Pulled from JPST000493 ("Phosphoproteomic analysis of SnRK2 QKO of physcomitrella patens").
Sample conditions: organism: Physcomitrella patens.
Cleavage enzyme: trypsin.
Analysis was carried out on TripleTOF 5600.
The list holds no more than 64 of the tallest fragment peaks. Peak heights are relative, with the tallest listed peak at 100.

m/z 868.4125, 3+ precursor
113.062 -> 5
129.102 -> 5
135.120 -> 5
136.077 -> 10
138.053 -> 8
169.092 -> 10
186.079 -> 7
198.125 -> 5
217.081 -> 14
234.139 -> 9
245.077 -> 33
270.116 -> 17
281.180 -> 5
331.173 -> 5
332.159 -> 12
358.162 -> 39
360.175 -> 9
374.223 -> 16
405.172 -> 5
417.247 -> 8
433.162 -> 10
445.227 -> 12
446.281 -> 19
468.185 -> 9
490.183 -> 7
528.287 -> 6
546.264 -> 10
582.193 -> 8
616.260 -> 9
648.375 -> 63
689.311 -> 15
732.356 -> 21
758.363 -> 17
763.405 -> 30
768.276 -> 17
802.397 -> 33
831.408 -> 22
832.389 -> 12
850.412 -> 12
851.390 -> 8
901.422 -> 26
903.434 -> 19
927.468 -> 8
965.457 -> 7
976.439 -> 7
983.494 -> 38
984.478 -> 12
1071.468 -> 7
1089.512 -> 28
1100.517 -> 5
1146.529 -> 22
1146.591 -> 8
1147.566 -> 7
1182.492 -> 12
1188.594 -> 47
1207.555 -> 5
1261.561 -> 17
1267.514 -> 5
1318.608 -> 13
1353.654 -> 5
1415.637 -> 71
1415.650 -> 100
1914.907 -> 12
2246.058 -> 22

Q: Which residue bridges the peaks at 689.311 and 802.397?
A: It works out to 113.086, which fits leucine or isoleucine (L/I) (residue mass 113.084).

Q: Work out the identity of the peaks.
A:
- 1415.650: y13
- 648.375: y6
- 1188.594: b11
- 358.162: b3
- 983.494: y9
- 245.077: b2
- 802.397: b7
- 763.405: y7
- 1089.512: b10
- 901.422: y17^2+
- 1146.529: y10
- 2246.058: y21
- 903.434: b8
- 1261.561: y11
- 689.311: b6
- 217.081: a2
- 1318.608: y12
- 1914.907: y18
- 332.159: internal PAY
- 136.077: imm(Y)
- 965.457: y9-H2O
- 129.102: y1-H2O

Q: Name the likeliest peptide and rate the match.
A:
1. DEIPAYLTGEVPGDYGYDPFGLSK	99%

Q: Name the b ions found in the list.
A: b2, b3, b6, b7, b8, b10 and b11.

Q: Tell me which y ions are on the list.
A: y6, y7, y9, y10, y11, y12, y13, y17, y18 and y21.